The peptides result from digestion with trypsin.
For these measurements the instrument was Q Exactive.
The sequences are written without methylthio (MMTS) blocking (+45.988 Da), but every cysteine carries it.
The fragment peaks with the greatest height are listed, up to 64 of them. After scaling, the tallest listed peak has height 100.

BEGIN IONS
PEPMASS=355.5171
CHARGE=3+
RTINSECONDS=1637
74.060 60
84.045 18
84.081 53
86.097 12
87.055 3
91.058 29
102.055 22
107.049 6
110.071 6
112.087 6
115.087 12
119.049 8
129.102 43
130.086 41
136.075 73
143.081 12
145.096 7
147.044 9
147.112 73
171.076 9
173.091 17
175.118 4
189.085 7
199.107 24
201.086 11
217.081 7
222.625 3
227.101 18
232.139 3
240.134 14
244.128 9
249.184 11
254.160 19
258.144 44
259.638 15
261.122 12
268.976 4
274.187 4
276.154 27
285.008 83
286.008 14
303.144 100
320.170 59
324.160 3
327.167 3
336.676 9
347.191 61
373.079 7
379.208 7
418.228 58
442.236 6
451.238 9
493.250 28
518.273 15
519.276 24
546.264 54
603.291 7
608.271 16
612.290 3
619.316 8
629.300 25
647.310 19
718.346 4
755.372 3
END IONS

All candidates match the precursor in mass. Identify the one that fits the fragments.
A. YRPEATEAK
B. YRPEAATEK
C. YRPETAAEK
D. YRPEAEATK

C, that is, YRPETAAEK.

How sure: very strong, 99%
Marked peaks:
* 74.060 = y1++
* 84.045 = imm(E-H2O)
* 84.081 = imm(K-NH3)
* 102.055 = imm(E)
* 112.087 = imm(R-NH3)
* 115.087 = int. AA-CO
* 129.102 = y1-H2O
* 130.086 = y1-NH3
* 136.075 = imm(Y)
* 143.081 = int. AA
* 145.096 = int. TA-CO
* 147.112 = y1
* 173.091 = int. TA
* 199.107 = int. PE-CO
* 201.086 = int. AE
* 227.101 = int. PE
* 244.128 = int. TAA
* 254.160 = int. RP
* 258.144 = y2-H2O
* 276.154 = y2
* 303.144 = b2-NH3
* 320.170 = b2
* 324.160 = b5++
* 347.191 = y3
* 418.228 = y4
* 442.236 = y8-H2O++
* 451.238 = y8++
* 518.273 = a4
* 519.276 = y5
* 546.264 = b4
* 619.316 = a5
* 629.300 = b5-H2O
* 647.310 = b5
* 718.346 = b6